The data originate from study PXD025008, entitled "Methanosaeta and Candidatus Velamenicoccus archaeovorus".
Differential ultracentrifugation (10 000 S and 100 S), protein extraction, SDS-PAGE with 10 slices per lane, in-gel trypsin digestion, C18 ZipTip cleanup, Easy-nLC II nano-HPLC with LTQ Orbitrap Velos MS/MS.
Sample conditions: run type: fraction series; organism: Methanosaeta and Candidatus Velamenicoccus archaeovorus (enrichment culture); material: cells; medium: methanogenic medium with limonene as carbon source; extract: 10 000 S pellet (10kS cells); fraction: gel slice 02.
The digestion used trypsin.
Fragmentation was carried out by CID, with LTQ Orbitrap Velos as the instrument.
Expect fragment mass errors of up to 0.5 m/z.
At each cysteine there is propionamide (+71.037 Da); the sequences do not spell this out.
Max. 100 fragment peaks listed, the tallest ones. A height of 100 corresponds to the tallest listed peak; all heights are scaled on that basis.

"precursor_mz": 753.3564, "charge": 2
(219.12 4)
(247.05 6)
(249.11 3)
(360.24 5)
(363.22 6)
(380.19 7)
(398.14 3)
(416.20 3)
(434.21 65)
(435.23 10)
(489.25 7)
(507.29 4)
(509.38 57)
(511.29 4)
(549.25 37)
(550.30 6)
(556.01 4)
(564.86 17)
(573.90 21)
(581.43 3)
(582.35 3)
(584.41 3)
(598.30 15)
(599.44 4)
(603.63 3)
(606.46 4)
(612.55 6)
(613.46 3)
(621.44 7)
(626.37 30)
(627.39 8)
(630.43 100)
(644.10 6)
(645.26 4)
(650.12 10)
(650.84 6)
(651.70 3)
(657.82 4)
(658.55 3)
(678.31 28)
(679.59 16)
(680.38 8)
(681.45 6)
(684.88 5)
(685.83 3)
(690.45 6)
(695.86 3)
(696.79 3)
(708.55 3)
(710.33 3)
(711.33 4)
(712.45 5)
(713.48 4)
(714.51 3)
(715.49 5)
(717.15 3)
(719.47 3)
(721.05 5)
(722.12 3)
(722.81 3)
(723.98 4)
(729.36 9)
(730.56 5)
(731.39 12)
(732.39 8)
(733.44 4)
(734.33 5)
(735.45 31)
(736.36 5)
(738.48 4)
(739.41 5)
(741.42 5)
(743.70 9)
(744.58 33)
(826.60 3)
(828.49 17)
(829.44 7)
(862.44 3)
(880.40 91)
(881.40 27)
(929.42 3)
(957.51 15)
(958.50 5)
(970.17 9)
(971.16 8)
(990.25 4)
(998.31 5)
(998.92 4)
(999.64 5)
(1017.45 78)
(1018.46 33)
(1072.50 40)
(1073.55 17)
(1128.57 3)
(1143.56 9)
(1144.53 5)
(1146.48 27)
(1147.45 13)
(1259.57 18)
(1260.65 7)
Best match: FVLEHMAEDASTR (confidence 0.99)
Modifications: none | Molecular formula: C64H100N18O22S | Intensity explained: 74% | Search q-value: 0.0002 | Observed mass: 1504.698 Da
Matched peaks:
219.12	a2
360.24	b3
363.22	y3
416.20	y4-18
434.21	y4
435.23	y4 M+1
489.25	b4
509.38	y9(2+)
549.25	y5
550.30	y5 M+1
564.86	y10-18(2+)
573.90	y10(2+)
598.30	a5
626.37	b5
627.39	b5 M+1
630.43	y11(2+)
678.31	y6
729.36	a6
731.39	y7-18
739.41	b6-18
744.58	parent-18(2+)
828.49	b7
829.44	b7 M+1
862.44	y8-18
880.40	y8
881.40	y8 M+1
929.42	a8
957.51	b8
958.50	b8 M+1
1017.45	y9
1018.46	y9 M+1
1072.50	b9
1073.55	b9 M+1
1128.57	y10-18
1143.56	b10
1144.53	b10 M+1
1146.48	y10
1147.45	y10 M+1
1259.57	y11
1260.65	y11 M+1